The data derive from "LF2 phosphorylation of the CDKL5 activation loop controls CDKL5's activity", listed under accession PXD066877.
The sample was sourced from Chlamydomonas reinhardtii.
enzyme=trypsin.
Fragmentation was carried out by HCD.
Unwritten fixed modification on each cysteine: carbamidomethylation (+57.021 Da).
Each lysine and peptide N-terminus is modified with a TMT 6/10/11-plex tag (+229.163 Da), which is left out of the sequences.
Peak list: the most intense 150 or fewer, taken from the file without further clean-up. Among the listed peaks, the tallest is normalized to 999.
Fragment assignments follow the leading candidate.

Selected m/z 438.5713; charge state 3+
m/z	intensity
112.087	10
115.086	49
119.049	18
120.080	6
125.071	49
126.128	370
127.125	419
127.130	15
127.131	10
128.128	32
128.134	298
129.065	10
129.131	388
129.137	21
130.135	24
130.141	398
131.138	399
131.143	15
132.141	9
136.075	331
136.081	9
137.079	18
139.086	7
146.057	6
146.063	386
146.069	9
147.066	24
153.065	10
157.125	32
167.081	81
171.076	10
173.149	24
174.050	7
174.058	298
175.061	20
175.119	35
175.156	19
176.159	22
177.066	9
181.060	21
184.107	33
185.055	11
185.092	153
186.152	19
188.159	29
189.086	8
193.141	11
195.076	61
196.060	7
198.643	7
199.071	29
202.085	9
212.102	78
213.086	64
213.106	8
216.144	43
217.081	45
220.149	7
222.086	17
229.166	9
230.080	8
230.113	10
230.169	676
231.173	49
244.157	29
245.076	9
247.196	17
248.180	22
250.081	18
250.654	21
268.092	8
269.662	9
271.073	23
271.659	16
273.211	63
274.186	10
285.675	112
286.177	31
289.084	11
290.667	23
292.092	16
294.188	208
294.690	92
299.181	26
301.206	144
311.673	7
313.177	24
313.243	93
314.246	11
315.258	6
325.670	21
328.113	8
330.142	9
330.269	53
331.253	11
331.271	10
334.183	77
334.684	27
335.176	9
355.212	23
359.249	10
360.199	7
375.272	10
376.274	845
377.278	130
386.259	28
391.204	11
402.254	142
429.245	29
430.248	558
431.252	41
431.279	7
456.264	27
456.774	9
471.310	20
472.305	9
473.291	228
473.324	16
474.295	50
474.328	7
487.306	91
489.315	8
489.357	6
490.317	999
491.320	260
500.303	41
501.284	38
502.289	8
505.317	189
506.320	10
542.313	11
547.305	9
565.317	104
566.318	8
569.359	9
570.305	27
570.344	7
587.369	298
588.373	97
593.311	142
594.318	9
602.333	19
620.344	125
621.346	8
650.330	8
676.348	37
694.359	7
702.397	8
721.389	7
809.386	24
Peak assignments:
- y1 +K, 376.274
- y2 +E, 505.317
- y3 +D, 620.344
- y4 +T, 721.389
- b1 +A, 301.206
- b2 +E, 430.248
- b3 +Y, 593.311
- b4 +T, 694.359
- b5 +D, 809.386
- y1-NH3, 359.249
- y2-H2O, 487.306
- y2-H2O++, 244.157
- y3-H2O, 602.333
- b4-H2O, 676.348
- a1, 273.211
- a2, 402.254
- a3, 565.317
- Y immonium, 136.075
- whole tag, 230.169
- tag reporter, 126.128
- tag reporter, 127.125
- tag reporter, 127.130
- tag reporter, 127.131
- tag reporter, 128.128
- tag reporter, 128.134
- tag reporter, 129.131
- tag reporter, 129.137
- tag reporter, 130.135
- tag reporter, 130.141
- tag reporter, 131.138
- tag reporter, 131.143
- tag reporter iso1, 132.141
- Y immonium iso1, 137.079
- whole tag iso1, 231.173
- y1 iso1, 377.278
- b2 iso1, 431.252
- y2 iso1, 506.320
- a3 iso1, 566.318
- b3 iso1, 594.318
- y3 iso1, 621.346
Peptide matches:
1. AEYTDEK | very strong, 98%
Chemical formula: C52[13C]8H94N10[15N]2O20 | Monoisotopic mass: 1312.6916 Da | Explained intensity: 54% | Backbone bonds with an ion: 6 of 6